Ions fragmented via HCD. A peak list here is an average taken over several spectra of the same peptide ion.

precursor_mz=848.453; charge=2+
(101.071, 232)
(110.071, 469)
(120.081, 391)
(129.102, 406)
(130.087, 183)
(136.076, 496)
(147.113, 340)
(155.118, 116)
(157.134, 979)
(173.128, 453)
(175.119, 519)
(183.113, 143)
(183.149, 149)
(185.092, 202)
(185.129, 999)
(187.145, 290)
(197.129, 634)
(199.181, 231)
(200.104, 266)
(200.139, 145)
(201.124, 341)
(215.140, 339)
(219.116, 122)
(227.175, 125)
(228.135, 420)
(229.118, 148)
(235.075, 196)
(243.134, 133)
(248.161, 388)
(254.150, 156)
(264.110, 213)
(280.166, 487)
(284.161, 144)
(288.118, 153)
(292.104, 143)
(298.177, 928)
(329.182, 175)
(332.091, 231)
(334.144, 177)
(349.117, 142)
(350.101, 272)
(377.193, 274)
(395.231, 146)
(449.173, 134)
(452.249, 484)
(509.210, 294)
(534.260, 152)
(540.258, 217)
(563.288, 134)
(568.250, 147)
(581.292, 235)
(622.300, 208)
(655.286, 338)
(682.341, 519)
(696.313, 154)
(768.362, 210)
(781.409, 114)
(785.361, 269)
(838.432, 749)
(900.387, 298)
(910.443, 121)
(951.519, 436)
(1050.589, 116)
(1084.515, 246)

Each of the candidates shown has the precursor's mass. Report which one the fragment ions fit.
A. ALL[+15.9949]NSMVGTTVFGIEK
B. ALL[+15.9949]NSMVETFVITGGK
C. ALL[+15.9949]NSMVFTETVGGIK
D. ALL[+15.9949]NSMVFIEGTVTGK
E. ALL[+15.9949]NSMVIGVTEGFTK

E, sequence ALL[+15.9949]NSMVIGVTEGFTK. Looking at matched b and y ions, we get 4 for A, 4 for B, 4 for C, 4 for D and 11 for E.

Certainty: 0.99
Peaks accounted for: 120.081 = imm(F), 129.102 = y1-18, 130.087 = y1-17, 147.113 = y1, 157.134 = a2, 185.129 = b2, 248.161 = y2, 288.118 = internal-TEG, 334.144 = internal-EGF, 395.231 = y3, 452.249 = y4, 563.288 = y5-18, 581.292 = y5, 682.341 = y6, 781.409 = y7, 838.432 = y8, 951.519 = y9, 1050.589 = y10